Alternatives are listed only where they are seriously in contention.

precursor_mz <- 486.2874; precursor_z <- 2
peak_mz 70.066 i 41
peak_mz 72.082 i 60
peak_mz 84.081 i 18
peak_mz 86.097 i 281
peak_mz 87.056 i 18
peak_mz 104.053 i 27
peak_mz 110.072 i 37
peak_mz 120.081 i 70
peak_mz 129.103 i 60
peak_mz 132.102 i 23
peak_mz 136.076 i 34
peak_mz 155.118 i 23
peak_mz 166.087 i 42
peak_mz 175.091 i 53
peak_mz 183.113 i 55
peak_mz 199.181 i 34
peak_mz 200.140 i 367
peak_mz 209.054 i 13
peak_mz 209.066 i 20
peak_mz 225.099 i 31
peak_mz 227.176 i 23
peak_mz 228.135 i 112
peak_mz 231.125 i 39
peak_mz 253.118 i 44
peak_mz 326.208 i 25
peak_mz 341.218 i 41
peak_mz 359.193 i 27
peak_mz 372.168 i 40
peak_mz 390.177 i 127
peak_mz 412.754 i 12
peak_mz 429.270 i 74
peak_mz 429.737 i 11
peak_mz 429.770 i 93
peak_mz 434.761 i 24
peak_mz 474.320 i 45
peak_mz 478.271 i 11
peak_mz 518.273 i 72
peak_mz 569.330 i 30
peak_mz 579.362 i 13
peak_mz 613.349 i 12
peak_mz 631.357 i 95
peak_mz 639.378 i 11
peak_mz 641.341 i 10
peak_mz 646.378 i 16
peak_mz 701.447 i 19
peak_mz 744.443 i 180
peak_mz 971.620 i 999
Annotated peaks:
a_2: 200.140
imm L/I: 86.097
y_6: 744.443
y_3: 390.177
b_2: 228.135
y_5: 631.357
y_7 2+: 429.270
y_4: 518.273
imm F: 120.081
y_2: 253.118
y_1: 166.087
b_3: 341.218
y_3-H2O: 372.168
imm H: 110.072
int. LL-CO: 199.181
int. HS: 225.099
int. LL: 227.176
b_6-H2O: 701.447
imm K-NH3: 84.081
a_1: 87.056
y_5-H2O: 613.349
Proposed sequence: NLLIKHSF 99%
PTMs: none
Calculated monoisotopic mass: 970.5600 Da
Precursor mass error: +0.3 ppm
Protein: Dedicator of cytokinesis protein 9 (DOCK9, Q9BZ29)
Organism: Homo sapiens
Residues the ladder does not order: none

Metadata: The biological source of the sample is Homo sapiens. Experimental condition: material: lung tumor tissue; clinical group: non-small cell lung carcinoma; extract: MHC class I immunoprecipitation (W6/32), eluted peptides. Digestion enzyme: none used. Measured on orbitrap.